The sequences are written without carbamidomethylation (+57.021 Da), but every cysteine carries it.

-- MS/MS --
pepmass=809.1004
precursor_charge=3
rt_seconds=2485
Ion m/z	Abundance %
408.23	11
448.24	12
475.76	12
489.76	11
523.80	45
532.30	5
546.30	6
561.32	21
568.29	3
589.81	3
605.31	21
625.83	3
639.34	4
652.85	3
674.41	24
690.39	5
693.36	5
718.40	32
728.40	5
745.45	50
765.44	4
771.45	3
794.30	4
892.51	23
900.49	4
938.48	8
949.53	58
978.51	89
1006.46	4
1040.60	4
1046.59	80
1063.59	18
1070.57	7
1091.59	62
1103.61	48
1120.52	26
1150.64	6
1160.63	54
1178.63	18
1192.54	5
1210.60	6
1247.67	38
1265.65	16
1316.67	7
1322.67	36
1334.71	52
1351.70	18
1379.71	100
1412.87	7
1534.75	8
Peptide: ADVYRLPYLSSGGPGFALLETAK
Match probability: 99%
Modified residues: none; Elemental formula: C112H173N27O33; Monoisotopic mass: 2424.2689 Da; Matched intensity: 88%; Backbone bonds with an ion: 16 of 22
Fragment ions: 448.24 -> y4 | 561.32 -> y5 | 674.41 -> y6 | 745.45 -> y7 | 892.51 -> y8 | 949.53 -> y9 | 1046.59 -> y10 | 523.80 -> y10++ | 1103.61 -> y11 | 1160.63 -> y12 | 1247.67 -> y13 | 1334.71 -> y14 | 1070.57 -> y20++ | 605.31 -> b5 | 718.40 -> b6 | 408.23 -> b7++ | 978.51 -> b8 | 489.76 -> b8++ | 1091.59 -> b9 | 546.30 -> b9++ | 1178.63 -> b10 | 589.81 -> b10++ | 1265.65 -> b11 | 1322.67 -> b12 | 1379.71 -> b13 | 1316.67 -> y14-H2O | 1063.59 -> a9 | 1150.64 -> a10 | 1351.70 -> a13

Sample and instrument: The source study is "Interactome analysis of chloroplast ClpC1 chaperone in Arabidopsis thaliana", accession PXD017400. This sample is of Arabidopsis thaliana origin. Sample details: material: rosette leaf, StrepTactin affinity eluate. Peptides were produced with trypsin as the protease. Analysis was carried out on Q Exactive.